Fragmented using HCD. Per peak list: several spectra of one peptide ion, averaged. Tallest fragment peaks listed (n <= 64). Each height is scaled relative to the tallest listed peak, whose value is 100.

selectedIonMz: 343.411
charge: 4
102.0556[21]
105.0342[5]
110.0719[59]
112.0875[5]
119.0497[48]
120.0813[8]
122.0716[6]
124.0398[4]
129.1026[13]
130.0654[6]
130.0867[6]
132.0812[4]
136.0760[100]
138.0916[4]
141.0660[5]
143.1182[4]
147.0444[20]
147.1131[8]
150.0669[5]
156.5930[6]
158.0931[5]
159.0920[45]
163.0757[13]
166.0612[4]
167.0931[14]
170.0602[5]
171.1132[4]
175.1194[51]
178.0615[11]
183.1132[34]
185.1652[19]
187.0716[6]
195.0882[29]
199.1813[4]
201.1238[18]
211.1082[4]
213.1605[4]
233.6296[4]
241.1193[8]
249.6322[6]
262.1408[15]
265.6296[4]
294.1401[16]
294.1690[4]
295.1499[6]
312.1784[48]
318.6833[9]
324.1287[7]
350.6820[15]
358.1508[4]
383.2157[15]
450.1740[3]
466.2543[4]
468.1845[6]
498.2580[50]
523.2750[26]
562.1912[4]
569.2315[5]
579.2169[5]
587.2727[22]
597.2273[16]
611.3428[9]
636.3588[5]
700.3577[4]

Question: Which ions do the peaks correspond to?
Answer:
175.1194 y1
312.1784 y2
156.5930 y2^2+
498.2580 y3
249.6322 y3^2+
611.3428 y4
358.1508 b3
158.0931 y1-17
294.1690 y2-18
295.1499 y2-17
241.1193 y3-17^2+
167.0931 int GH-28
187.0716 int GE
195.0882 int GH
324.1287 int GHE
102.0556 immonium E
110.0719 immonium H
112.0875 immonium R-17
136.0760 immonium Y
159.0920 immonium W

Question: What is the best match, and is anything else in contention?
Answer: YGHESGEIWHR (confidence 99%)

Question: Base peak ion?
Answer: The m/z 136.0760 peak is immonium Y, meaning the immonium ion of tyrosine.

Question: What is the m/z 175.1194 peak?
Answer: Ion: y1. m/z: 175.1194. Corresponds to the last residue (R), charge 1+.

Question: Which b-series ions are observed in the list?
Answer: b3.

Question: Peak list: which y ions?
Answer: y1, y2, y3 and y4.